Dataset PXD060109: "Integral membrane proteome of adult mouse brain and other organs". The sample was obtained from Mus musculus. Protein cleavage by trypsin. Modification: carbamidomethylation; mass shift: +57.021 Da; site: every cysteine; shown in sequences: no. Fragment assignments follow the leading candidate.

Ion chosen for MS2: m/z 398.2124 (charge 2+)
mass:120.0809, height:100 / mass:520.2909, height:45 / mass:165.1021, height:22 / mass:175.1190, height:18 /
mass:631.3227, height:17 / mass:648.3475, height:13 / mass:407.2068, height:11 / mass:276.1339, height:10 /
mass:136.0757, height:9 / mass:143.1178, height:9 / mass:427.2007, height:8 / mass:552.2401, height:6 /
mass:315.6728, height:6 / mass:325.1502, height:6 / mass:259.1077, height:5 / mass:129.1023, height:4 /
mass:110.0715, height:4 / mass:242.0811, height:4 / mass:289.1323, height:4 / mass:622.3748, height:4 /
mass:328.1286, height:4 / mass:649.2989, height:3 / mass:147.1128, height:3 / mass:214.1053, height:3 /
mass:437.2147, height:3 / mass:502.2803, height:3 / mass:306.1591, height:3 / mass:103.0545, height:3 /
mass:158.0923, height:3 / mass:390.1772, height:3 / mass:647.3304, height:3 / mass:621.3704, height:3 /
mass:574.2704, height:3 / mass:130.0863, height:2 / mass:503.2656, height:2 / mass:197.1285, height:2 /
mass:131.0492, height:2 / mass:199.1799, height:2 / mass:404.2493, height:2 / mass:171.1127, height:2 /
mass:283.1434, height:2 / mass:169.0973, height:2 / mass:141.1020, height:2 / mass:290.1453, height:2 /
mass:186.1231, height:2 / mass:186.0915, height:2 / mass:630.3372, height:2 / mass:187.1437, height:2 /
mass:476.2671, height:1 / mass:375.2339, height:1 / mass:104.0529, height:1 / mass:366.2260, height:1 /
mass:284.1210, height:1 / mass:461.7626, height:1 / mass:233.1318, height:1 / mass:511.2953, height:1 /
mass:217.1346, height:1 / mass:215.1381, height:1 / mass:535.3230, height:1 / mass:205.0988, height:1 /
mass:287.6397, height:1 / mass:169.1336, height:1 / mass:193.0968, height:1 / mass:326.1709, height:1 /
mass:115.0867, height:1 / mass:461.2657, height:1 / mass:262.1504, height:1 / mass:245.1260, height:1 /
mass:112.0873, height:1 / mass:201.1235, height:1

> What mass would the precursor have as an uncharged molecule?
That works out to 794.410 Da: (m/z − 1.00728) × 2.

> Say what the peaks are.
175.1190 (y(1)), 262.1504 (y(2)), 648.3475 (y(6)), 158.0923 (y(1)-NH3), 245.1260 (y(2)-NH3), 630.3372 (y(6)-H2O), 631.3227 (y(6)-NH3), 315.6728 (y(6)-H2O^2), 104.0529 (imm M), 112.0873 (imm R-NH3), 120.0809 (imm F)

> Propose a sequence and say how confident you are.
  FLAMASR [85%]

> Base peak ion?
You are looking at imm F at m/z 120.0809, which corresponds to the immonium ion of phenylalanine.

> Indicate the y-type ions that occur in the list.
y1, y2 and y6.